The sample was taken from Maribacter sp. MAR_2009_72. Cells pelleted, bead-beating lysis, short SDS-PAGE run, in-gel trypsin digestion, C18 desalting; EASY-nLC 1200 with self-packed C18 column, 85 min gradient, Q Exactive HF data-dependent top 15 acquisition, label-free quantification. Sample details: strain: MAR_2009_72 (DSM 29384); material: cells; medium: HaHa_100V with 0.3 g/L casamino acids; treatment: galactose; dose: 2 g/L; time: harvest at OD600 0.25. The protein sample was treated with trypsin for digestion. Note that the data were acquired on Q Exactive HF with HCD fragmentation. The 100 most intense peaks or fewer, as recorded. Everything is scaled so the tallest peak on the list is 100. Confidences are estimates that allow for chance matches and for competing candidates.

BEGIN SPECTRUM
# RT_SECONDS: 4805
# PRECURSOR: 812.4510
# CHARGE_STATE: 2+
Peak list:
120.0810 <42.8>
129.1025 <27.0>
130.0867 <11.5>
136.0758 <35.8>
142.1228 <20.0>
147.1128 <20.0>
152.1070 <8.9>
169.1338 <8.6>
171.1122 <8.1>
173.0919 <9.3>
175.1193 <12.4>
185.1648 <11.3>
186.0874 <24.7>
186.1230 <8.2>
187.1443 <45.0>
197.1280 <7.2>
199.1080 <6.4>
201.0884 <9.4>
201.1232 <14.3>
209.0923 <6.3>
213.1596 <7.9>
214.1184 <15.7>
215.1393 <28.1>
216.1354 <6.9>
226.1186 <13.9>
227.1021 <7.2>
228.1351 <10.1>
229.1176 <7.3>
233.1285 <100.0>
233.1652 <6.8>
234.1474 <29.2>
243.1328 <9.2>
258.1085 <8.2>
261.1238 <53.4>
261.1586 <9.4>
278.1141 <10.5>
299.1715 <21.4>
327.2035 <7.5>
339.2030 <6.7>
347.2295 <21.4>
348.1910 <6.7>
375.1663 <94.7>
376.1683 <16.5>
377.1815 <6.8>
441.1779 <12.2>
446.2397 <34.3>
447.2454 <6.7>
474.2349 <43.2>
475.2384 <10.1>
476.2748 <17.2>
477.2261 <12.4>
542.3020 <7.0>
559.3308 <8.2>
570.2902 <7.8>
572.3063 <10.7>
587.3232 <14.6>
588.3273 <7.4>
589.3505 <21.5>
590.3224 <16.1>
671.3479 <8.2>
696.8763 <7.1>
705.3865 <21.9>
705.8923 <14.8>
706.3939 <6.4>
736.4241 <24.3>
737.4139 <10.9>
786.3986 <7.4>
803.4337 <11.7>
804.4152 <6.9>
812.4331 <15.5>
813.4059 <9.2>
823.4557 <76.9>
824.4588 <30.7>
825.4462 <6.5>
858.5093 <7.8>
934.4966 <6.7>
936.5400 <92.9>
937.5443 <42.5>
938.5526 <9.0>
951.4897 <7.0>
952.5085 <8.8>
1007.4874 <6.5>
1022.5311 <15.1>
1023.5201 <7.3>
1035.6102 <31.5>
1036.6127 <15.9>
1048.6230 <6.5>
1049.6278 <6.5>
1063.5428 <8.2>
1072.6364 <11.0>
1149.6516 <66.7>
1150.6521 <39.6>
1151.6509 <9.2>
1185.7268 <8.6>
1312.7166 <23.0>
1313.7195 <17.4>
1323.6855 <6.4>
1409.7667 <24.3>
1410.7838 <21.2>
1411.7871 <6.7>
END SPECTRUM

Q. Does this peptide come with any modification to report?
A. No reportable modification.

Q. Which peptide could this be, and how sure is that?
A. {"LTPYNVLSFLEISK": "99%"}

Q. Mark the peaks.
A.
120.0810  immonium F
129.1025  y(1)-18
130.0867  y(1)-17
136.0758  immonium Y
147.1128  y(1)
171.1122  int. TP-28
185.1648  int. VL-28
186.1230  int. NV-28
187.1443  a(2)
197.1280  b(2)-18
199.1080  int. TP
201.1232  int. LS
213.1596  int. VL
214.1184  int. NV
215.1393  b(2)
216.1354  y(2)-18
233.1285  int. PY-28
233.1652  int. FL-28
234.1474  y(2)
243.1328  int. LE
261.1238  int. PY
261.1586  int. FL
278.1141  int. YN
327.2035  int. NVL
347.2295  y(3)
348.1910  int. LSF
375.1663  int. PYN
376.1683  int. PYN+i
377.1815  int. YNV
474.2349  int. PYNV
475.2384  int. PYNV+i
476.2748  y(4)
587.3232  int. PYNVL
588.3273  int. PYNVL+i
589.3505  y(5)
696.8763  y(12)-17^2
705.3865  y(12)^2
705.8923  y(12)^2+i
706.3939  y(12)^2+2i
736.4241  y(6)
823.4557  y(7)
824.4588  y(7)+i
936.5400  y(8)
937.5443  y(8)+i
938.5526  y(8)+2i
1035.6102  y(9)
1036.6127  y(9)+i
1149.6516  y(10)
1150.6521  y(10)+i
1151.6509  y(10)+2i
1312.7166  y(11)
1313.7195  y(11)+i
1409.7667  y(12)

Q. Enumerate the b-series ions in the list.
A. b2.

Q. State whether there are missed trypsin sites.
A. It has none.

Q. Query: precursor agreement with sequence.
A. The calculated m/z is 812.4533, so the error is -2.8 ppm.